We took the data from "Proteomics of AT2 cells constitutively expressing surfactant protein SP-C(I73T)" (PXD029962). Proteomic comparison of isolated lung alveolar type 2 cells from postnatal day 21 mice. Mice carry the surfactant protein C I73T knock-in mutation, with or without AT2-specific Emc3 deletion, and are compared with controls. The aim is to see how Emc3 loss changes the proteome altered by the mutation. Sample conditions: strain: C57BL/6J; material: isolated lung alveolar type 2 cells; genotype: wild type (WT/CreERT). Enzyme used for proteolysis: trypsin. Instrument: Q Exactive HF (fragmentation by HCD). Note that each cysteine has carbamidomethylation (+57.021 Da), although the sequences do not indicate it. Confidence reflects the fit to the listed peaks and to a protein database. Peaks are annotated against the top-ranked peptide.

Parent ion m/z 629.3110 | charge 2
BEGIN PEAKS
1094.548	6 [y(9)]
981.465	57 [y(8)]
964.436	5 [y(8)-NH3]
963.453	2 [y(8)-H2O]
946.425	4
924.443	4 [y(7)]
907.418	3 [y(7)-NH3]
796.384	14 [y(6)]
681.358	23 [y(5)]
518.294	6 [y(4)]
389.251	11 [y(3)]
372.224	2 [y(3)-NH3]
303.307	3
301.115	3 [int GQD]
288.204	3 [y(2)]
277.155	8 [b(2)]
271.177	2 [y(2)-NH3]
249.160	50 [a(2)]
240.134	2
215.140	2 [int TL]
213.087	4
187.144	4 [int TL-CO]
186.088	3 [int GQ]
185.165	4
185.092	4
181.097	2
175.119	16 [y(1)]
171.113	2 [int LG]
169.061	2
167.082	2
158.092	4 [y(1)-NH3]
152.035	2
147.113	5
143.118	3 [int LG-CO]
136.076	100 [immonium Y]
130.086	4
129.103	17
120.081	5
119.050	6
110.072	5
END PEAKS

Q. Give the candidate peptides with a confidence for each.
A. YLGQDYETLR
Confidence in the match: very high